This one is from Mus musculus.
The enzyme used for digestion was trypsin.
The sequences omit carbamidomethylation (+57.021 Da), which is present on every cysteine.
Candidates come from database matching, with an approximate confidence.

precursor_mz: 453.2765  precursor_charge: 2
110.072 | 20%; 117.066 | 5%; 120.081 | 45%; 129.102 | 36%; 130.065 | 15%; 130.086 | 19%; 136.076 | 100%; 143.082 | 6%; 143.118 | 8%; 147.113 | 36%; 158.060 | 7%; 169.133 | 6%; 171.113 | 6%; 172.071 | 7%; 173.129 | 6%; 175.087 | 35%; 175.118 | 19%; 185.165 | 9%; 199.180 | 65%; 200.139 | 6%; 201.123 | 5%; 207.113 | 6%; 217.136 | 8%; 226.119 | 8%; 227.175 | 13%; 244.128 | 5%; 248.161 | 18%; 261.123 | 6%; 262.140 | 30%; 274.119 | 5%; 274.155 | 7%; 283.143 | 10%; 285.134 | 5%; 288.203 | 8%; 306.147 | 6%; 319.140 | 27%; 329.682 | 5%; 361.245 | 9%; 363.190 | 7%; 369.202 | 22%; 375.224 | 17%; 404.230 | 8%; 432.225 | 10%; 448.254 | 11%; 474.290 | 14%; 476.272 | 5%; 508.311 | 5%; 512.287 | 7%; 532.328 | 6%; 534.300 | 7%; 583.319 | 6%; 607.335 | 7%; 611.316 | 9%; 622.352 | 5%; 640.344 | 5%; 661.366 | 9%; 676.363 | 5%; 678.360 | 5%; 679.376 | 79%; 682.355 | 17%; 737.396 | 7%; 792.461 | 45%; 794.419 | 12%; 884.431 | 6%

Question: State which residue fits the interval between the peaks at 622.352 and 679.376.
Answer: Peak-to-peak difference 57.024; matches glycine (G), residue mass 57.021.

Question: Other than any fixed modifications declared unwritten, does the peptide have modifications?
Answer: No.

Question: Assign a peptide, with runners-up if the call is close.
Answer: ILGNFLTK [confident, 99%]

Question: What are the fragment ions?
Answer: 120.08 F immonium, 129.10 y1-H2O, 130.09 y1-NH3, 147.11 y1, 199.18 a2, 227.18 b2, 248.16 y2, 319.14 int. GNF, 361.25 y3, 432.23 int. LGNF, 508.31 y4, 622.35 y5, 661.37 y6-H2O, 679.38 y6, 792.46 y7
Another precursor seems to contribute: LGPQAFFK, 2+, precursor 454.26. Ions: 171.11 b2, 512.29 y4, 640.34 y5, 737.40 y6, 794.42 y7